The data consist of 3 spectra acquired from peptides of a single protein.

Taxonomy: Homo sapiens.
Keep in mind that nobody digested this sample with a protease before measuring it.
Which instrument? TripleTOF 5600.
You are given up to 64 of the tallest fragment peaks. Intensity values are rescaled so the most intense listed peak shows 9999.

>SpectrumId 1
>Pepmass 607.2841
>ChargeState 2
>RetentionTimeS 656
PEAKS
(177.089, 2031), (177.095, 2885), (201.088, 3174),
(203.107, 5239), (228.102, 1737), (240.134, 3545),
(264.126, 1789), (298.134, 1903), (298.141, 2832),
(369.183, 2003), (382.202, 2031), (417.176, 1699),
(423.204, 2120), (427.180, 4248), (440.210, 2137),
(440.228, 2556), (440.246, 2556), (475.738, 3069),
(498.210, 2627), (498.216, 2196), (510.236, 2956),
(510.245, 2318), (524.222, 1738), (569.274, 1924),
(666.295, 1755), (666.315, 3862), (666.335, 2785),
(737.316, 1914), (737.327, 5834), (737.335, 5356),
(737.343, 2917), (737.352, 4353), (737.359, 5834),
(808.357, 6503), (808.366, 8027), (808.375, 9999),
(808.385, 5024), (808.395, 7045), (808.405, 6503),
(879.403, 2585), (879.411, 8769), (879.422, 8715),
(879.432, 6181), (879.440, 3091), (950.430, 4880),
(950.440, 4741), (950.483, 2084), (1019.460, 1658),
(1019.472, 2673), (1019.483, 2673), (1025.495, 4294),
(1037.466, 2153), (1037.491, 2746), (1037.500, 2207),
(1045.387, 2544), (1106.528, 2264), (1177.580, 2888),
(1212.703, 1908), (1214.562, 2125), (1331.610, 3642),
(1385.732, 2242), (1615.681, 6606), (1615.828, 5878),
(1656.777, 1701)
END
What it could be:
1) APAEEPAAAAASSA - 0.99
What each peak is:
- y2+, 177.089
- y3+, 264.126
- b3+, 240.134
- b4+, 369.183
- b5+, 498.216
- b7+, 666.315
- b8+, 737.343
- b9+, 808.385
- b10+, 879.422
- b11+, 950.440
- b12+, 1037.491
- b12-H2O+, 1019.483
- b13-H2O+, 1106.528

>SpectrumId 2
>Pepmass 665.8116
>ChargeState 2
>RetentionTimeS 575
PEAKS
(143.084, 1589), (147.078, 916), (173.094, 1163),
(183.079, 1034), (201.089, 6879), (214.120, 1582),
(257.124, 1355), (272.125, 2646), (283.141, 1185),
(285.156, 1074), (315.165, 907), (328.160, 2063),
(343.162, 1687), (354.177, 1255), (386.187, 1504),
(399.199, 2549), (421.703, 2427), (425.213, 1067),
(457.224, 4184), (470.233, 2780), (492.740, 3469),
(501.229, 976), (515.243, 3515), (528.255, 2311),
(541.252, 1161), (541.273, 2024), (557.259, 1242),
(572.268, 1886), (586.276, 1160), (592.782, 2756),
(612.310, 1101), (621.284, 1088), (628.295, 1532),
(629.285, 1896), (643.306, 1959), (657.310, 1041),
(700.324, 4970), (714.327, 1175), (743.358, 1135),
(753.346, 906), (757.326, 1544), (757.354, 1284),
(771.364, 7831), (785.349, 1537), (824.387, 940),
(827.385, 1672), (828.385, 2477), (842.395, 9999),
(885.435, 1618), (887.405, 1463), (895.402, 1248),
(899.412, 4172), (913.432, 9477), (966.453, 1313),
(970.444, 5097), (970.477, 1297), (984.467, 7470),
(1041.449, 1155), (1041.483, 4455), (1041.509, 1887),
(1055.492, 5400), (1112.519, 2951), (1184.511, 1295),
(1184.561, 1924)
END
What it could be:
1) KDEAAGGAAAAAAEAG - 0.99
What each peak is:
- y2+, 147.078
- y12+, 887.405
- b5+, 515.243
- b6+, 572.268
- b7+, 629.285
- b8+, 700.324
- b9+, 771.364
- b9++, 386.187
- b10+, 842.395
- b10++, 421.703
- b11+, 913.432
- b11++, 457.224
- b12+, 984.467
- b12++, 492.740
- b13+, 1055.492
- b13++, 528.255
- b14+, 1184.561
- b14++, 592.782
- b15++, 628.295
- y15-H2O+, 1184.511
- b9-H2O+, 753.346
- b10-H2O+, 824.387
- b11-H2O+, 895.402
- b12-H2O+, 966.453
- a9+, 743.358
- a11+, 885.435
- p-NH3++, 657.310
- AA internal, 143.084
- EA-CO internal, 173.094
- EA-H2O internal, 183.079
- EA internal, 201.089
- AAA internal, 214.120
- AAGG internal, 257.124
- EAA internal, 272.125
- AAAA internal, 285.156
- AAAE internal, 343.162

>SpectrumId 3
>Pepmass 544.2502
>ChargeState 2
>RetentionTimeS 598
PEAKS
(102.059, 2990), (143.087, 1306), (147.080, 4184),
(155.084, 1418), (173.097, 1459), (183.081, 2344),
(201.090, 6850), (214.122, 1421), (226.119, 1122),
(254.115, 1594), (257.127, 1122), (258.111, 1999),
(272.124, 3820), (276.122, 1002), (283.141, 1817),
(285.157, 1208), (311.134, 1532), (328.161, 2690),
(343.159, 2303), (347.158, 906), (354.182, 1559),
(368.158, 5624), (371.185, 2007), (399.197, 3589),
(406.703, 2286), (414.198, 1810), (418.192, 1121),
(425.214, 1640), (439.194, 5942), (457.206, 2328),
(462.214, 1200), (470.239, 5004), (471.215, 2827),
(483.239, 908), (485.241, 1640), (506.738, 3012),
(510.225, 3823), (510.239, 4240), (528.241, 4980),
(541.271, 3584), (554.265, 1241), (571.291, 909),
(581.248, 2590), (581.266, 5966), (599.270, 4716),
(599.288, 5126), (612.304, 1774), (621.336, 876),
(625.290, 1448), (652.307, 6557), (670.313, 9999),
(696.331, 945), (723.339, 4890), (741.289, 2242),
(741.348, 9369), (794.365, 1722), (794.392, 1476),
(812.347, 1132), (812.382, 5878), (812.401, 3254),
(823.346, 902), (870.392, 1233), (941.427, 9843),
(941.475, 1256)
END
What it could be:
1) EAAGGAAAAAAEAG - 0.99
What each peak is:
- y2+, 147.080
- y3+, 276.122
- y4+, 347.158
- y5+, 418.192
- b2+, 201.090
- b3+, 272.124
- b6+, 457.206
- b7+, 528.241
- b8+, 599.270
- b9+, 670.313
- b10+, 741.348
- b11+, 812.382
- b12+, 941.427
- y3-H2O+, 258.111
- y6-H2O+, 471.215
- b2-H2O+, 183.081
- b3-H2O+, 254.115
- b4-H2O+, 311.134
- b5-H2O+, 368.158
- b6-H2O+, 439.194
- b7-H2O+, 510.225
- b8-H2O+, 581.266
- b9-H2O+, 652.307
- b10-H2O+, 723.339
- b11-H2O+, 794.392
- a1+, 102.059
- a2+, 173.097
- a8+, 571.291
- AAA internal, 214.122
- AAGG internal, 257.127
- AAAA internal, 285.157
- AAAE internal, 343.159

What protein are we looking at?
Myristoylated alanine-rich C-kinase substrate (MARCKS, P29966).

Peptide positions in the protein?
KDEAAGGAAAAAAEAG (193-208), EAAGGAAAAAAEAG (195-208), APAEEPAAAAASSA (296-309).

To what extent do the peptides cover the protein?
The peptides cover 30 of the 332 residues, i.e. 9%.